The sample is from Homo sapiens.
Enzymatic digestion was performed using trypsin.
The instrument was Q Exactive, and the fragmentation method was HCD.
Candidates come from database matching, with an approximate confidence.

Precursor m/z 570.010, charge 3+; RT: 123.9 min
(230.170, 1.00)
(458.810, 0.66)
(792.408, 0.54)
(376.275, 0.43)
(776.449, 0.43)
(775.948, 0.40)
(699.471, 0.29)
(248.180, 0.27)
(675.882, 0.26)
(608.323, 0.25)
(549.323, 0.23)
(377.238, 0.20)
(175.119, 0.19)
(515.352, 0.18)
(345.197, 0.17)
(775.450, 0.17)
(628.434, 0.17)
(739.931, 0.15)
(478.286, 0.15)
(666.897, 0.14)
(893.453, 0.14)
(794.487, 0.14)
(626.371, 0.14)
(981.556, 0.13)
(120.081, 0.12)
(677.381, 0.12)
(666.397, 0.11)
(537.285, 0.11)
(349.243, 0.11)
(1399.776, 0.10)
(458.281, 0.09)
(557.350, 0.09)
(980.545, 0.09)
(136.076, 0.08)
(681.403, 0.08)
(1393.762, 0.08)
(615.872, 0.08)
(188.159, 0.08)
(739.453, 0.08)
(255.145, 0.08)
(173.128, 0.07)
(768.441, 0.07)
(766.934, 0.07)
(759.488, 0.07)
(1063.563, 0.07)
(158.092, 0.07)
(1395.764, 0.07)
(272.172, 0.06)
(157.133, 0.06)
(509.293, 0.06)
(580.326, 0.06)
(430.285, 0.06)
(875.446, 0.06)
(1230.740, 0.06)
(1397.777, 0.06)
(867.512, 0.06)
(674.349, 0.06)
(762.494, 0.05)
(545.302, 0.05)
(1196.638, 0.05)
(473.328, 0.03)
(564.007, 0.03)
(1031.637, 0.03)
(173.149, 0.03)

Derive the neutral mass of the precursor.
A neutral mass of 1707.008 Da follows from (m/z − 1.00728) × 3.

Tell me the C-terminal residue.
K (lysine).

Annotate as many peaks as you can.
376.275: y1
458.810: y6^2+
1031.637: y7
1230.740: y9
615.872: y9^2+
666.397: y10^2+
377.238: b1
478.286: b2
549.323: b3
677.381: b4
792.408: b5
893.453: b6
1063.563: b8
515.352: y2-NH3
628.434: y3-NH3
699.471: y4-NH3
875.446: b6-H2O
349.243: a1
564.007: precursor-H2O^3+
120.081: immonium F
230.170: whole tag
666.897: y10^2+ M+1

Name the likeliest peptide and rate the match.
(+229.16)-FTAQDTVAIRK(+229.16)
Confidence in the match: very strong, 99%
Likely co-fragmented peptide: (+229.16)-SGYAIQADEEQLR (3+), giving y1 175.119, b3 537.285, y4 545.302, b4 608.323, y5 674.349